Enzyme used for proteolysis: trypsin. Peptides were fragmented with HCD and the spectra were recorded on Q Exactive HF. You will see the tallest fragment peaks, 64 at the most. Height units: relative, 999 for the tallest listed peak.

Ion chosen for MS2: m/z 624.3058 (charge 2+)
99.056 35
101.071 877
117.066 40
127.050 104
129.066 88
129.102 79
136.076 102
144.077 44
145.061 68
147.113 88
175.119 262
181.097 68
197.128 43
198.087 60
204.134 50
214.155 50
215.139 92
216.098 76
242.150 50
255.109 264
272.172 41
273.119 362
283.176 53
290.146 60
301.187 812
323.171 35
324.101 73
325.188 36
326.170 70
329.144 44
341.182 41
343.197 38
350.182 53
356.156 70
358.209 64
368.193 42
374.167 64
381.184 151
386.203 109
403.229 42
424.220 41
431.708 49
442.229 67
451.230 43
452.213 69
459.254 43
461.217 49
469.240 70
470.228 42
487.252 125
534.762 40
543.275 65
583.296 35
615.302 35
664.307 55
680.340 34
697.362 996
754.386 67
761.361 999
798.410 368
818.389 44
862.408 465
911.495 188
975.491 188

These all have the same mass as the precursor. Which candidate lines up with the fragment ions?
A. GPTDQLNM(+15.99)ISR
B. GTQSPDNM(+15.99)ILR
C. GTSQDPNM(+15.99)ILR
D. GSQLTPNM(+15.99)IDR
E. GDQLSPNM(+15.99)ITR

Chosen: D (GSQLTPNM(+15.99)IDR).

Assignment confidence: high, 99%
Fragment annotation:
Imm-Q 101.071
a2 117.066
b2-H2O 127.050
b2 145.061
y1 175.119
int(LT-H2O) 197.128
int(SQ-H2O) 198.087
int(QL-CO) 214.155
int(LT) 215.139
int(SQ) 216.098
int(QL) 242.150
b3-H2O 255.109
b3 273.119
y2 290.146
int(QLT-H2O) 325.188
int(QLT) 343.197
a4 358.209
b4-H2O 368.193
y6 2+ 381.184
b4 386.203
y3 403.229
y7 2+ 431.708
a5 459.254
b5-H2O 469.240
b5-NH3 470.228
b5 487.252
y9-H2O 2+ 543.275
p-H2O 2+ 615.302
y5 664.307
b7-H2O 680.340
y6-CH4SO 697.362
y6 761.361
y7-CH4SO 798.410
y7 862.408
y8-CH4SO 911.495
y8 975.491